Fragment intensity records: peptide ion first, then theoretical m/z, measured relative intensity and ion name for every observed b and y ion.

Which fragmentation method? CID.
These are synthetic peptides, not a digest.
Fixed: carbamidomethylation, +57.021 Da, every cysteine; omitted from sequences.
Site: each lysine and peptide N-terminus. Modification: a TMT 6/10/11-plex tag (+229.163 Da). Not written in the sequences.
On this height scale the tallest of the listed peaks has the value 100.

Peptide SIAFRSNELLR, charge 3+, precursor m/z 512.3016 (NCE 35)
175.119:20 <y1>
288.203:6 <y2>
317.202:5 <b1>
366.206:2 <y6++>
401.287:24 <y3>
402.750:21 <b5++>
430.286:13 <b2>
444.257:2 <y7++>
446.266:3 <b6++>
501.323:38 <b3>
517.791:2 <y8++>
530.330:7 <y4>
553.309:20 <y9++>
567.809:61 <b8++>
609.851:16 <y10++>
624.351:59 <b9++>
644.373:11 <y5>
648.392:11 <b4>
680.893:100 <b10++>
731.405:28 <y6>
1247.695:2 <b9>

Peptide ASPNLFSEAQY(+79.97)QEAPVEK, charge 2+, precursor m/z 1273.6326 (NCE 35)
376.276:14 <y1>
388.239:9 <b2>
485.292:3 <b3>
505.318:16 <y2>
599.335:10 <b4>
604.387:4 <y3>
700.837:3 <y9++>
701.440:100 <y4>
712.419:17 <b5>
772.477:49 <y5>
844.393:1 <y12++>
859.488:29 <b6>
901.519:17 <y6>
917.927:4 <y13++>
946.520:17 <b7>
974.469:4 <y14++>
1029.578:14 <y7>
1031.490:3 <y15++>
1075.562:42 <b8>
1080.017:7 <y16++>
1123.533:7 <y17++>
1146.599:27 <b9>
1274.658:2 <b10>
1400.666:3 <y9>
1471.703:27 <y10>
1517.688:10 <b11>
1600.746:3 <y11>
1645.746:13 <b12>
1687.778:19 <y12>
1774.789:28 <b13>
1834.846:12 <y13>
1845.826:51 <b14>
1942.879:2 <b15>
1947.930:4 <y14>

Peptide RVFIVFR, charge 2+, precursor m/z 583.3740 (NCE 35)
175.119:24 <y1>
322.187:9 <y2>
341.208:2 <y5++>
373.250:12 <b4++>
386.271:33 <b1>
390.742:1 <y6++>
421.256:10 <y3>
422.784:25 <b5++>
485.340:7 <b2>
496.318:53 <b6++>
534.340:9 <y4>
632.408:8 <b3>
681.408:21 <y5>
745.492:17 <b4>
780.477:77 <y6>
844.561:37 <b5>
991.629:100 <b6>